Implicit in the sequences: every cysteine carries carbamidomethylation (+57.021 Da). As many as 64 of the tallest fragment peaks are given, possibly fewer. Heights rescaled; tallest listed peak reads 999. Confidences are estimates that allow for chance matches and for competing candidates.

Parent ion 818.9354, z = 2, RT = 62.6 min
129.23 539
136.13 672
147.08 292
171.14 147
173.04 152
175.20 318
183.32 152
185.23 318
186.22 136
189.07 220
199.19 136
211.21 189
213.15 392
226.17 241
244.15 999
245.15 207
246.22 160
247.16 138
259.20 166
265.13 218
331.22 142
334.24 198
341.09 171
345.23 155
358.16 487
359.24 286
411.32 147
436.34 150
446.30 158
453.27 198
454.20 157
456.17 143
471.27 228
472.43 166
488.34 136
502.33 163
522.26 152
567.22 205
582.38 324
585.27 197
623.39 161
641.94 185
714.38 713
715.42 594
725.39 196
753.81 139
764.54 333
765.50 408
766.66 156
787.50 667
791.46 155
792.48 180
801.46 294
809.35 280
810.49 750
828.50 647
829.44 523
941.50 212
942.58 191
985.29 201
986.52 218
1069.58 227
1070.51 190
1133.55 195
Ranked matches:
  STYTDKLPLM(+15.99)INPK, 99%
Mods: oxidation on M10
Molecular formula: C73H121N17O23S
Monoisotopic mass: 1635.8542 Da
Explained intensity: 34%
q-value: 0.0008
Observed mass: 1635.856 Da
Labelled peaks: {"147.08": "y1", "244.15": "y2", "358.16": "y3", "471.27": "y4", "828.50": "y7", "941.50": "y8", "1069.58": "y9", "189.07": "b2", "809.35": "b7", "226.17": "y2-H2O", "714.38": "y6-NH3", "171.14": "b2-H2O", "791.46": "b7-H2O", "453.27": "b4 or y4-H2O", "136.13": "Y immonium", "1070.51": "y9 isotope"}

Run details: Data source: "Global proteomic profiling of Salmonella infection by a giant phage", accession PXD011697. Sample species: Salmonella phage SPN3US. Experimental condition: material: cells; medium: M9CA medium with glucose. The protein sample was treated with trypsin for digestion. Acquisition instrument: Orbitrap Fusion Lumos. Fragment masses are of low resolution, good to about 0.5 m/z.